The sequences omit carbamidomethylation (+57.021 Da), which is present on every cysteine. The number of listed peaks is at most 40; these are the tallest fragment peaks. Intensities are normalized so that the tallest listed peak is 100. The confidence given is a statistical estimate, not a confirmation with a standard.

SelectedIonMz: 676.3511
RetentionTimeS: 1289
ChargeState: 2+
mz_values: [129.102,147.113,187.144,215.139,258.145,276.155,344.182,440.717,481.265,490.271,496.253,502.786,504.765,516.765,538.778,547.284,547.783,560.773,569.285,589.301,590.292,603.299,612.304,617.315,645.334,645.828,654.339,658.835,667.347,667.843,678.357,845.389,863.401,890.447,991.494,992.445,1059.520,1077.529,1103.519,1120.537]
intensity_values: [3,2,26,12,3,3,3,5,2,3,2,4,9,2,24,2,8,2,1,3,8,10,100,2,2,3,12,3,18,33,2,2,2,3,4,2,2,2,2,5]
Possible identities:
1. TLETGFRRDEK 99%
Theoretical neutral mass: 1350.6892 Da
Precursor mass error: -1.1 ppm
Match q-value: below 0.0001
Species: Prevotella intermedia
Measured neutral mass: 1350.688 Da
Order not fixed by the main ion series: T1-L2, T4-R7
What each peak is:
y1+ 147.113
y2+ 276.155
y4+ 547.284
y8++ 504.765
y9++ 569.285
b2+ 215.139
b3+ 344.182
b8++ 481.265
b9++ 538.778
b10++ 603.299
y1-H2O+ 129.102
y2-H2O+ 258.145
y7-NH3+ 890.447
y8-NH3+ 991.494
y8-NH3++ 496.253
y9-NH3+ 1120.537
y9-NH3++ 560.773
y10-NH3++ 617.315
b9-NH3+ 1059.520
a2+ 187.144
precursor-H2O++ 667.347
precursor-NH3++ 667.843

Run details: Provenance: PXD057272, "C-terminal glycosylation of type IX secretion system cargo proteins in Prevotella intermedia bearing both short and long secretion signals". The specimen is from Prevotella intermedia ATCC 25611 = DSM 20706. The sample: strain: ATCC 25611; medium: brain-heart infusion and tryptic soy broth with hemin, vitamin K and cysteine; time: 24 h growth. enzyme=trypsin. Instrument for these spectra: Orbitrap Fusion Lumos.